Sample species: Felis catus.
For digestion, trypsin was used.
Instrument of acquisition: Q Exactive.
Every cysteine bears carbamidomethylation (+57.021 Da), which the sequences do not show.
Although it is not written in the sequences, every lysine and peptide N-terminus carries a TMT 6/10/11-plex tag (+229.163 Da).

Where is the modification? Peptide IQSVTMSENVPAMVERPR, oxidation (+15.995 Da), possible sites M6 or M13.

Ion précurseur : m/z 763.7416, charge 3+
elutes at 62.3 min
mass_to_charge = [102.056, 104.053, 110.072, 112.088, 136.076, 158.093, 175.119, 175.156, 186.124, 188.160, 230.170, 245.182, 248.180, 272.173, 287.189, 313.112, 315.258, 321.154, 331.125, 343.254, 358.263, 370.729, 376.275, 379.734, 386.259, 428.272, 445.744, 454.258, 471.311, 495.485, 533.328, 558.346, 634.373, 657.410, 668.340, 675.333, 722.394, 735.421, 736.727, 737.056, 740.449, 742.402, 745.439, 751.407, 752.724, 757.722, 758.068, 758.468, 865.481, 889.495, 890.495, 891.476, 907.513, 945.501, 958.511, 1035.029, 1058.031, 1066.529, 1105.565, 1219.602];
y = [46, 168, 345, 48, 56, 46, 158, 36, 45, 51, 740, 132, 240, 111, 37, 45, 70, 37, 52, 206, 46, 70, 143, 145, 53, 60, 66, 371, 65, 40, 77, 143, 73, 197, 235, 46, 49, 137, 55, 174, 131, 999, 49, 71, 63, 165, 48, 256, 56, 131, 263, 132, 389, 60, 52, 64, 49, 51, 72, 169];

On the basis of b_6 at 889.495, b_8 at 1105.565 and b_9 at 1219.602, the site that fits is M13, not M6. The modification is placed on M13, which gives IQSVTMSENVPAM[+15.9949]VERPR.

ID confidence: highly likely
Identified fragments: 175.119 is y_1 +R, 272.173 is y_2 +P, 428.272 is y_3 +R, 343.254 is b_1 +I, 471.311 is b_2 +Q, 558.346 is b_3 +S, 657.410 is b_4 +V, 758.468 is b_5 +T, 889.495 is b_6 +M, 1105.565 is b_8 +SE, 1219.602 is b_9 +N, 1058.031 is b_17++, 158.093 is y_1-NH3, 907.513 is y_8-CH4SO, 740.449 is b_5-H2O, 958.511 is b_7-H2O, 315.258 is a_1, 742.402 is p-CH4SO+++, 757.722 is p-H2O+++, 758.068 is p-NH3+++, 313.112 is int(SEN-H2O), 331.125 is int(SEN), 102.056 is imm E, 104.053 is imm M, 112.088 is imm R-NH3, 230.170 is whole tag